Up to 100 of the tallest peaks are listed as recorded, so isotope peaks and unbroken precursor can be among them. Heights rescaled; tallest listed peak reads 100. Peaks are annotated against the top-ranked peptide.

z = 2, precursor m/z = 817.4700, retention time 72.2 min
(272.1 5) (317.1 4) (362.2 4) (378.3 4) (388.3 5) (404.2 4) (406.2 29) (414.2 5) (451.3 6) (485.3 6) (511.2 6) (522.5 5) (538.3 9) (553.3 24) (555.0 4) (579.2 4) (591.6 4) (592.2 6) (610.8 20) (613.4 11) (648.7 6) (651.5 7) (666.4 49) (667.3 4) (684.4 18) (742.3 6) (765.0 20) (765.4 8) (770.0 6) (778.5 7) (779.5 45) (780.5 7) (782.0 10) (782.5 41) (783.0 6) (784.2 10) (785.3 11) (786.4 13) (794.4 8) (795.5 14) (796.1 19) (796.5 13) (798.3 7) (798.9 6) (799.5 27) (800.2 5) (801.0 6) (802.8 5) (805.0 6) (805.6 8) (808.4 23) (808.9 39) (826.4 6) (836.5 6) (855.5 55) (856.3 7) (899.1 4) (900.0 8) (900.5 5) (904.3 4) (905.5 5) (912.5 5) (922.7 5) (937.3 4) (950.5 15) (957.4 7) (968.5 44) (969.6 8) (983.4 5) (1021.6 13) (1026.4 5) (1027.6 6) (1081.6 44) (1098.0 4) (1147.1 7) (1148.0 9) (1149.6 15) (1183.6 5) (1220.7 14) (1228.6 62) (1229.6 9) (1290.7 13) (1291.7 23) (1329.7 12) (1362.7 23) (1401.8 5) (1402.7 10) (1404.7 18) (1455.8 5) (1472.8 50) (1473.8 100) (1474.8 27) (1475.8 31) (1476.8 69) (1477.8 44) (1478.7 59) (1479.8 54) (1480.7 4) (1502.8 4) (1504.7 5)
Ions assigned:
272.1 → y(2)
414.2 → y(4)
485.3 → y(5)
613.4 → y(6)
684.4 → y(7)
855.5 → y(9)
968.5 → y(10)
1081.6 → y(11)
1228.6 → y(12)
406.2 → b(1)
553.3 → b(2)
666.4 → b(3)
779.5 → b(4)
836.5 → b(5)
950.5 → b(6)
1021.6 → b(7)
1149.6 → b(8)
1220.7 → b(9)
1291.7 → b(10)
1362.7 → b(11)
378.3 → a(1)
808.4 → parent-H2O++
856.3 → y(9) isotope
969.6 → y(10) isotope
1229.6 → y(12) isotope
Top candidate: (tmtpro)-TFLLGNAQAAAPR
Conf.: 0.99
Molecular formula: C67[13C]7H121N19[15N]2O20
Calculated monoisotopic mass: 1632.9272 Da
Error: -1.1 ppm
Explained intensity: 35%
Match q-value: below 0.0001
From protein: LmbE family protein (KY5_0793c, A0A291Q247)
Location: 226-238

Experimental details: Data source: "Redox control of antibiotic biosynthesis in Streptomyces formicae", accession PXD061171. Sample from Streptomyces formicae. Sample conditions: material: whole-cell biomass; medium: SFM agar; time: 5 days growth. enzyme=trypsin. Fragmentation by CID; spectra measured on Orbitrap Eclipse. Fragments were measured at unit resolution, so match them within 0.5 m/z.